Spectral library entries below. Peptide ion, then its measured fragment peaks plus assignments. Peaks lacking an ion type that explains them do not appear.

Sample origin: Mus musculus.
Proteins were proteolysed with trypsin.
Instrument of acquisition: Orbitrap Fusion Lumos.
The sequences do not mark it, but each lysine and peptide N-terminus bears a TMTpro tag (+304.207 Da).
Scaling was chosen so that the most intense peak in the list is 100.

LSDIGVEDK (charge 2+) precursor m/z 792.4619
```
305.214;66 [whole tag]
390.304;26 [a1]
418.298;43 [b1]
451.319;78 [y1]
566.347;16 [y2]
620.357;100 [b3]
695.389;30 [y3]
733.441;28 [b4]
790.459;36 [b5]
851.479;58 [y5]
964.563;40 [y6]
1133.603;28 [b8]
1166.618;22 [y8]
```
Confidence: 0.99

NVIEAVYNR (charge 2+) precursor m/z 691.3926
```
112.087;10 [imm(R-17)]
136.076;30 [imm(Y)]
158.092;13 [y1-17]
175.119;67 [y1]
272.136;27 [y2-17]
289.161;8 [y2]
305.214;35 [whole tag]
419.257;46 [b1]
435.198;17 [y3-17]
452.224;12 [y3]
490.331;10 [a2]
518.325;62 [b2]
551.292;10 [y4]
603.416;9 [a3]
622.331;100 [y5]
631.410;39 [b3]
751.373;23 [y6]
760.452;59 [b4]
831.490;74 [b5]
864.457;37 [y7]
930.557;43 [b6]
963.526;21 [y8]
```
Confidence: 0.99

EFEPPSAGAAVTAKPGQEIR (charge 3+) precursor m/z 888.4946
```
120.081;6 [imm(F)]
175.119;19 [y1]
282.144;9 [int(PPS)]
288.203;20 [y2]
305.214;23 [whole tag]
410.202;9 [int(PPSAG)]
434.257;24 [b1]
481.238;6 [int(PPSAGA)]
566.344;8 [y7(2+)]
581.326;17 [b2]
682.373;21 [a3]
699.378;65 [y6]
701.920;6 [y10(2+)]
710.368;100 [b3]
807.422;10 [b4]
882.819;7 [p-17(3+)]
929.032;11 [y16(2+)]
1062.536;10 [b7]
1202.717;13 [y8]
1286.742;7 [y9-17]
1303.768;34 [y9]
1402.839;14 [y10]
1473.876;12 [y11]
1857.052;12 [y16]
1954.102;73 [y17]
```
Confidence: 0.99

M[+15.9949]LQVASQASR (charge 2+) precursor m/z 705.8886
```
158.092;21 [y1-17]
175.119;77 [y1]
245.125;38 [y2-17]
305.215;66 [whole tag]
316.162;20 [y3-17]
452.250;44 [b1]
461.247;25 [y4]
501.336;29 [b2-64]
531.253;15 [y5-17]
548.279;27 [y5]
619.316;51 [y6]
629.395;76 [b3-64]
693.394;43 [b3]
718.386;50 [y7]
728.464;69 [b4-64]
792.462;41 [b4]
799.500;33 [b5-64]
846.445;58 [y8]
863.500;18 [b5]
886.533;21 [b6-64]
959.527;100 [y9]
```
Confidence: 0.99